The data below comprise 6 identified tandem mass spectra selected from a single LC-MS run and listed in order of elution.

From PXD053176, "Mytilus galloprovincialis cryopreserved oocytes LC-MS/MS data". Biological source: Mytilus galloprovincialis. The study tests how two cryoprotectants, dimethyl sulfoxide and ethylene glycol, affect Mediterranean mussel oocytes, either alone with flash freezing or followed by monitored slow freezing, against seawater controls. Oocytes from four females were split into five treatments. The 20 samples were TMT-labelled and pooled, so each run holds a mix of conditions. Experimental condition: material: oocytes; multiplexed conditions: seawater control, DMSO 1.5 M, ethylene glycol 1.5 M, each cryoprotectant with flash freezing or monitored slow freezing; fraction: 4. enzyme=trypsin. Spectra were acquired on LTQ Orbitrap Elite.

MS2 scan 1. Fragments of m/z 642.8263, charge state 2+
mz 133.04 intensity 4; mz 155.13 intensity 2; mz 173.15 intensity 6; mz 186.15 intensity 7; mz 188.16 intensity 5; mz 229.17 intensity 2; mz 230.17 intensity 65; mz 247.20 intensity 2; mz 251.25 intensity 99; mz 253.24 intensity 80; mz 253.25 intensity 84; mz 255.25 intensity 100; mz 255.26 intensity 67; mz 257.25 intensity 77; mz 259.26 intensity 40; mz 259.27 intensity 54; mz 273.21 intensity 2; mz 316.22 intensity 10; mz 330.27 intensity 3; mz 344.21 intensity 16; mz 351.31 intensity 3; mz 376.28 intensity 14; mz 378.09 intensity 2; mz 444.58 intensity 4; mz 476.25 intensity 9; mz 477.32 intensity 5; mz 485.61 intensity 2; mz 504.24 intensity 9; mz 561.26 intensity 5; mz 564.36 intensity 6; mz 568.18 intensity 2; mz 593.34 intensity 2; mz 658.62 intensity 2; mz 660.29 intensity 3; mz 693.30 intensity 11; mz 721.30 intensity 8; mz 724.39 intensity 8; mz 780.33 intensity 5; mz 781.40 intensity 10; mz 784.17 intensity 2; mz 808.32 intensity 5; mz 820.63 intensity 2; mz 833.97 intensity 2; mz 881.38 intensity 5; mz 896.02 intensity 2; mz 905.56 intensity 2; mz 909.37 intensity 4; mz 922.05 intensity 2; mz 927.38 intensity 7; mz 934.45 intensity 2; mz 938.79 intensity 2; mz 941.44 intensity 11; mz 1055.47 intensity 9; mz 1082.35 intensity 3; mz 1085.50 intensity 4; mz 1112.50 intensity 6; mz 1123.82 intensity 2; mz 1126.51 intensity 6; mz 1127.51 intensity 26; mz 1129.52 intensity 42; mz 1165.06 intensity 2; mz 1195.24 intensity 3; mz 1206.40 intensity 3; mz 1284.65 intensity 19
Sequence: (tmt)-NC(cam)GC(cam)STK(tmt) - good
PTMs: a TMT 6/10/11-plex tag on the N-terminus, carbamidomethylation on C2, carbamidomethylation on C4 and a TMT 6/10/11-plex tag on K7
Precursor mass error: +1.0 ppm
Intensity explained: 23%
Backbone bonds with an ion: 6 of 6
Fragment assignments: y1 = 376.28; y2 = 477.32; y3 = 564.36; y4 = 724.39; y5 = 781.40; y6 = 941.44; b1 = 344.21; b2 = 504.24; b3 = 561.26; b4 = 721.30; b5 = 808.32; b6 = 909.37; a1 = 316.22; a2 = 476.25; a4 = 693.30; a5 = 780.33; a6 = 881.38; precursor = 1284.65; immonium C(cam) = 133.04; intact tag = 230.17

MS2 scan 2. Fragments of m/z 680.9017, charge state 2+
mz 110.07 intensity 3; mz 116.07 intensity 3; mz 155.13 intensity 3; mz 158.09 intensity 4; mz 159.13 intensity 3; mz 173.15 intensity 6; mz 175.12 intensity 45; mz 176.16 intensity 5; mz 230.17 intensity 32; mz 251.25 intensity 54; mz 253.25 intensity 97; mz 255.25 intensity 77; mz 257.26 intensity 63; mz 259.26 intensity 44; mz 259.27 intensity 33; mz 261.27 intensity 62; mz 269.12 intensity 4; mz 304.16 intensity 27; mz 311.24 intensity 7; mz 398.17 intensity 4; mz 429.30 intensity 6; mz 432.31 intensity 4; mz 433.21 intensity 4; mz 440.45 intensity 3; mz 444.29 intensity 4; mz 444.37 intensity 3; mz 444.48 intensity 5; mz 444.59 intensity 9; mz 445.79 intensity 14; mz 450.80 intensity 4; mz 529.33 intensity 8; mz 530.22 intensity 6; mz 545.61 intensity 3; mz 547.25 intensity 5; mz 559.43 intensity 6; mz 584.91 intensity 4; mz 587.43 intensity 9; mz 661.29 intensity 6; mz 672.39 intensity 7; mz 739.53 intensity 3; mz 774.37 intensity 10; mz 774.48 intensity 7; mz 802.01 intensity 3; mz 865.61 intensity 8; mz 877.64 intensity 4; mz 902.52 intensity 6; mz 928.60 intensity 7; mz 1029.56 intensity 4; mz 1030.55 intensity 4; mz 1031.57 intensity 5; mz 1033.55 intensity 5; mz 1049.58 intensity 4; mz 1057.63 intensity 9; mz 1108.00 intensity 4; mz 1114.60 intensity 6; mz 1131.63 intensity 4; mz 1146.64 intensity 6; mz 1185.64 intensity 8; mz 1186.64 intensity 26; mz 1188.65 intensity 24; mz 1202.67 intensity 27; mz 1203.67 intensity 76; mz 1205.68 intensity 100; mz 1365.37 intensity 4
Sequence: (tmt)-K(tmt)LNNEER - good
PTMs: a TMT 6/10/11-plex tag on the N-terminus and a TMT 6/10/11-plex tag on K1
Precursor mass error: +0.9 ppm
Intensity explained: 17%
Backbone bonds with an ion: 6 of 6
Fragment assignments: y1 = 175.12; y2 = 304.16; y3 = 433.21; y4 = 547.25; y5 = 661.29; y6 = 774.37; b1 = 587.43; b4 = 928.60; b5 = 1057.63; b5^2+ = 529.33; y1-17 = 158.09; y4-17 = 530.22; a1 = 559.43; precursor-17^2+ = 672.39; intact tag = 230.17

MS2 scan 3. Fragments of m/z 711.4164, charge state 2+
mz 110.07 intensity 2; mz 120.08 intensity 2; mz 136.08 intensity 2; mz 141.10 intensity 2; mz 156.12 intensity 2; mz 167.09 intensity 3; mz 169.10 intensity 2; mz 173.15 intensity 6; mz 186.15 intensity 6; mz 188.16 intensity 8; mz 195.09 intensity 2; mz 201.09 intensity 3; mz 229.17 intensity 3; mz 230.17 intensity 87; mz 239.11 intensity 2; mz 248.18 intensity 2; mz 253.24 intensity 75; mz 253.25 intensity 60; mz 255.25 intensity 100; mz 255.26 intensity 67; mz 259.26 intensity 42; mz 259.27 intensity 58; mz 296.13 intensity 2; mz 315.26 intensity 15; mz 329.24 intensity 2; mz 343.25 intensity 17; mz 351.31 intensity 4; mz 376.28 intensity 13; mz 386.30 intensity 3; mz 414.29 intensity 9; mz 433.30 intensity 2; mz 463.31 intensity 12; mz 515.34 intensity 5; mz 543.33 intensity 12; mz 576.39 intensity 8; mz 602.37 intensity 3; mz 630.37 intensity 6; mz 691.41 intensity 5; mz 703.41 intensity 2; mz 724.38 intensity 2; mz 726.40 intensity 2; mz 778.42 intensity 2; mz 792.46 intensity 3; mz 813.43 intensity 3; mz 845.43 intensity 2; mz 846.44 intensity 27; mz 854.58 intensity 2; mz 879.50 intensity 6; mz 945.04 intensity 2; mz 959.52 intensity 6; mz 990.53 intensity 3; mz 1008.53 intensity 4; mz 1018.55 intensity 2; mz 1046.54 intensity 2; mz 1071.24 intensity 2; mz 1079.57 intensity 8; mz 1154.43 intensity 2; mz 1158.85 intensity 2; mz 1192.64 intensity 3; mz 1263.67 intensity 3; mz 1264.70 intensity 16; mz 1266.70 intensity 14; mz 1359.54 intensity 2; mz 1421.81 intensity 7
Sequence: (tmt)-LAESTDLSK(tmt) - firm
PTMs: a TMT 6/10/11-plex tag on the N-terminus and a TMT 6/10/11-plex tag on K9
Precursor mass error: +0.2 ppm
Intensity explained: 32%
Backbone bonds with an ion: 8 of 8
Fragment assignments: y1 = 376.28; y2 = 463.31; y3 = 576.39; y4 = 691.41; y5 = 792.46; y6 = 879.50; y7 = 1008.53; y8 = 1079.57; b1 = 343.25; b2 = 414.29; b3 = 543.33; b4 = 630.37; b6 = 846.44; b7 = 959.52; b8 = 1046.54; y7-18 = 990.53; a1 = 315.26; a2 = 386.30; a3 = 515.34; a4 = 602.37; intact tag = 230.17

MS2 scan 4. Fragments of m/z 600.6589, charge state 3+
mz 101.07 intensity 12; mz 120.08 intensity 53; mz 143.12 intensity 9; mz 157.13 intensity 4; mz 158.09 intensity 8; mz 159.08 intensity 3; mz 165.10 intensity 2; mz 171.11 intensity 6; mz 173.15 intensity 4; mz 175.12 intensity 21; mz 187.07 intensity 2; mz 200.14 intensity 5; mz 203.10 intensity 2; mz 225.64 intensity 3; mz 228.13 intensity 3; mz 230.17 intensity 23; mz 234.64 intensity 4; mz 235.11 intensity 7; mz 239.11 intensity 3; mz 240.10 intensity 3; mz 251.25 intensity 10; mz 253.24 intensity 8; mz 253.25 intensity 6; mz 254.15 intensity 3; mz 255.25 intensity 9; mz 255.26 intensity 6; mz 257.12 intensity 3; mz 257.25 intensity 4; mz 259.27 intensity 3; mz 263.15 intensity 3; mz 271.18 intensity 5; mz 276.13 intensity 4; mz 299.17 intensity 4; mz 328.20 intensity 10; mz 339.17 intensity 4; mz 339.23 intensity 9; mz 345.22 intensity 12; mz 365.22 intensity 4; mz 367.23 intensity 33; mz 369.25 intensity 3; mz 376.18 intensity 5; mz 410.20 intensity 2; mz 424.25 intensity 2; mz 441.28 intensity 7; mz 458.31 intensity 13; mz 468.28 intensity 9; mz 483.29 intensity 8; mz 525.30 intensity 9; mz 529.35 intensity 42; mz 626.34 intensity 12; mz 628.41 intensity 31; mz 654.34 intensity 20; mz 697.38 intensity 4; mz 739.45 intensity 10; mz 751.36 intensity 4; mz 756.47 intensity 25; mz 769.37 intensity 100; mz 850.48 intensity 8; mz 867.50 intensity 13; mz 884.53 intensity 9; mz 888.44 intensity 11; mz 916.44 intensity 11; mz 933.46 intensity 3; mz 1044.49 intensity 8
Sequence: (tmt)-HTGEDFQQVALGLR - firm
PTMs: a TMT 6/10/11-plex tag on the N-terminus
Precursor mass error: +1.1 ppm
Intensity explained: 84%
Backbone bonds with an ion: 12 of 13
Fragment assignments: y1 = 175.12; y3 = 345.22; y4 = 458.31; y5 = 529.35; y6 = 628.41; y7 = 756.47; y8 = 884.53; b1 = 367.23; b2 = 468.28; b2^2+ = 234.64; b3 = 525.30; b3^2+ = 263.15; b4 = 654.34; b5 = 769.37; b6 = 916.44; b7 = 1044.49; y1-17 = 158.09; y2-17 = 271.18; y3-17 = 328.20; y4-17 = 441.28; y7-17 = 739.45; y8-17 = 867.50; b2-18^2+ = 225.64; b3-18^2+ = 254.15; b5-18 = 751.36; b5-18^2+ = 376.18; a1 = 339.23; a4 = 626.34; a6 = 888.44; int. VA-28 = 143.12; int. TG = 159.08; int. VA = 171.11; int. GE = 187.07; int. QV-28 = 200.14; int. QV = 228.13; int. QQ = 257.12; int. FQ = 276.13; int. QVA = 299.17; immonium Q = 101.07; immonium F = 120.08; intact tag = 230.17

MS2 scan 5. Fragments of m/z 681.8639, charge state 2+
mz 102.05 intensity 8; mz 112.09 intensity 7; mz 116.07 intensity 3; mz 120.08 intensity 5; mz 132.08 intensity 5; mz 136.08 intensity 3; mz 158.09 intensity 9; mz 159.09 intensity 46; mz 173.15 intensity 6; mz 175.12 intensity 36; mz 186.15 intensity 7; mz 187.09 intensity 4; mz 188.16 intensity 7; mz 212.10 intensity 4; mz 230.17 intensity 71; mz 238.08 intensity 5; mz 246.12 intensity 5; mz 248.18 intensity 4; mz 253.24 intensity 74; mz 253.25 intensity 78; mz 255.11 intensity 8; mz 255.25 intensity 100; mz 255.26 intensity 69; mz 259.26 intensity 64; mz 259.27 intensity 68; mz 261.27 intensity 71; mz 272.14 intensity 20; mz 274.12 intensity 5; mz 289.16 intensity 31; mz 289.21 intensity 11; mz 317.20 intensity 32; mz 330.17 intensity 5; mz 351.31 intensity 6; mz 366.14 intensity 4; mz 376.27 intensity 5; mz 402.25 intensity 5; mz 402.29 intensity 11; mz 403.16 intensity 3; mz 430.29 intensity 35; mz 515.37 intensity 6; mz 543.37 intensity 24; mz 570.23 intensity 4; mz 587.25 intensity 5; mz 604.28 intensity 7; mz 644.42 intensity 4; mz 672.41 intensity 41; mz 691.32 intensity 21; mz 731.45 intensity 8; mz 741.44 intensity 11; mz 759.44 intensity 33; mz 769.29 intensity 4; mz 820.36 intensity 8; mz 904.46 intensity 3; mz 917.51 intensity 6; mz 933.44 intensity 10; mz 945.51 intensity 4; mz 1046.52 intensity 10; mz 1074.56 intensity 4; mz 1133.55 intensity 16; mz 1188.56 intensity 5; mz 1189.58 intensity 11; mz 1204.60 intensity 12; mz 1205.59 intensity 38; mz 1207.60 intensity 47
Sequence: (tmt)-SLIESWENR - firm
PTMs: a TMT 6/10/11-plex tag on the N-terminus
Precursor mass error: -0.7 ppm
Intensity explained: 40%
Backbone bonds with an ion: 7 of 8
Fragment assignments: y1 = 175.12; y2 = 289.16; y4 = 604.28; y5 = 691.32; y6 = 820.36; y7 = 933.44; y8 = 1046.52; b1 = 317.20; b2 = 430.29; b3 = 543.37; b4 = 672.41; b5 = 759.44; b7 = 1074.56; y1-17 = 158.09; y2-17 = 272.14; y4-17 = 587.25; b5-18 = 741.44; a1 = 289.21; a2 = 402.29; a3 = 515.37; a4 = 644.42; a5 = 731.45; int. IES = 330.17; int. ESW = 403.16; immonium E = 102.05; immonium R-17 = 112.09; immonium W = 159.09; intact tag = 230.17

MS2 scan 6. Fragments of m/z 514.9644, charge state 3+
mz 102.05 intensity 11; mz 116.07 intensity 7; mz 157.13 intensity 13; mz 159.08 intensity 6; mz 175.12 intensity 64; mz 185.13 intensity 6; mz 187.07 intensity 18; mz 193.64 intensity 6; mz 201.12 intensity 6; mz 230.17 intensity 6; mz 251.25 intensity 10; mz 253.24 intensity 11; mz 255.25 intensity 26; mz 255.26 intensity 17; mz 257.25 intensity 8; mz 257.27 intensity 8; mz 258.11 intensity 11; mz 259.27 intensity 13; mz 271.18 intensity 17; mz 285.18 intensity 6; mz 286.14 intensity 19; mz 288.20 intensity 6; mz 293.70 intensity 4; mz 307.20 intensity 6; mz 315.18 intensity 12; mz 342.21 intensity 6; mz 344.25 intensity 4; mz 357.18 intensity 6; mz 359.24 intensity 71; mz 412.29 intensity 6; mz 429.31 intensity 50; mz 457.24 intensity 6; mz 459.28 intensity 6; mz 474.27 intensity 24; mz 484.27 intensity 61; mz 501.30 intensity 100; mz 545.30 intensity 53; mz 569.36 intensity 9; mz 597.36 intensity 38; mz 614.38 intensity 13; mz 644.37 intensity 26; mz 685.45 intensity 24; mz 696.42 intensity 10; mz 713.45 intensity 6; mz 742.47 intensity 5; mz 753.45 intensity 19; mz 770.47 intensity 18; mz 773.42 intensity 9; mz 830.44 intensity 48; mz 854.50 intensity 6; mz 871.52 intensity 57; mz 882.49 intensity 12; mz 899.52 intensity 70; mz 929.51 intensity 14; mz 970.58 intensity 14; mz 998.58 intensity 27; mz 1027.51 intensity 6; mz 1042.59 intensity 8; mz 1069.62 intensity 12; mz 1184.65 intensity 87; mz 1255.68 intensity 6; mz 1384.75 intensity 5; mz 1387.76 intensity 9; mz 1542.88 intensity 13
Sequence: (tmt)-RDIVGEVADAIR - firm
PTMs: a TMT 6/10/11-plex tag on the N-terminus
Precursor mass error: -1.0 ppm
Intensity explained: 81%
Backbone bonds with an ion: 11 of 11
Fragment assignments: y1 = 175.12; y2 = 288.20; y3 = 359.24; y4 = 474.27; y5 = 545.30; y6 = 644.37; y7 = 773.42; y8 = 830.44; y9 = 929.51; y10 = 1042.59; b1^2+ = 193.64; b2 = 501.30; b3 = 614.38; b4 = 713.45; b5 = 770.47; b6 = 899.52; b7 = 998.58; b8 = 1069.62; b9 = 1184.65; b10 = 1255.68; y2-17 = 271.18; y3-17 = 342.21; y4-17 = 457.24; b2-17 = 484.27; b3-17 = 597.36; b4-17 = 696.42; b5-17 = 753.45; b6-17 = 882.49; a4 = 685.45; a6 = 871.52; a7 = 970.58; precursor = 1542.88; int. AI-28 = 157.13; int. GE-28 = 159.08; int. AI = 185.13; int. GE = 187.07; int. ADA = 258.11; int. VGE = 286.14; int. GEVA = 357.18; immonium E = 102.05; intact tag = 230.17